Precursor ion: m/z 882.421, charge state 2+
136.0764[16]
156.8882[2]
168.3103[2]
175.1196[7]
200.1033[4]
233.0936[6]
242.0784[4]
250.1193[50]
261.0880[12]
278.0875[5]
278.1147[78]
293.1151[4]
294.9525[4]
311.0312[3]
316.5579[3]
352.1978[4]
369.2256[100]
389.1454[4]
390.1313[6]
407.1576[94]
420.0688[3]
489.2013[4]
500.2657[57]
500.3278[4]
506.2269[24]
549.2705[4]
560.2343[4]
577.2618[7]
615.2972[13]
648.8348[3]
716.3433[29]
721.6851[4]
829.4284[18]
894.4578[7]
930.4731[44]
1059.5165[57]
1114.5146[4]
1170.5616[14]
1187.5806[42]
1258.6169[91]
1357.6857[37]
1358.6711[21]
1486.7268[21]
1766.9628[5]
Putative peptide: NYEVAQETLTDMPPR
Certainty: 99%
Modified residues: none; Elemental formula: C75H118N20O27S; Explained intensity: 91%; Backbone bonds with an ion: 12 of 14; Source protein: Intraflagellar transport protein 70A (IFT70A, Q86WT1); Location: 266-280; Protein's organism: Homo sapiens
Ions assigned:
* 175.1196 = y1
* 369.2256 = y3
* 500.2657 = y4
* 615.2972 = y5
* 716.3433 = y6
* 829.4284 = y7
* 930.4731 = y8
* 1059.5165 = y9
* 1187.5806 = y10
* 1258.6169 = y11
* 1357.6857 = y12
* 1486.7268 = y13
* 278.1147 = b2
* 407.1576 = b3
* 506.2269 = b4
* 577.2618 = b5
* 352.1978 = y3-NH3
* 1170.5616 = y10-NH3
* 261.0880 = b2-NH3
* 389.1454 = b3-H2O
* 390.1313 = b3-NH3
* 489.2013 = b4-NH3
* 560.2343 = b5-NH3
* 250.1193 = a2
* 549.2705 = a5
* 200.1033 = int(AQ)
* 293.1151 = int(YE)
* 136.0764 = Imm-Y

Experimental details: Organism: Homo sapiens. Proteolysis: trypsin. Fragmentation type: HCD.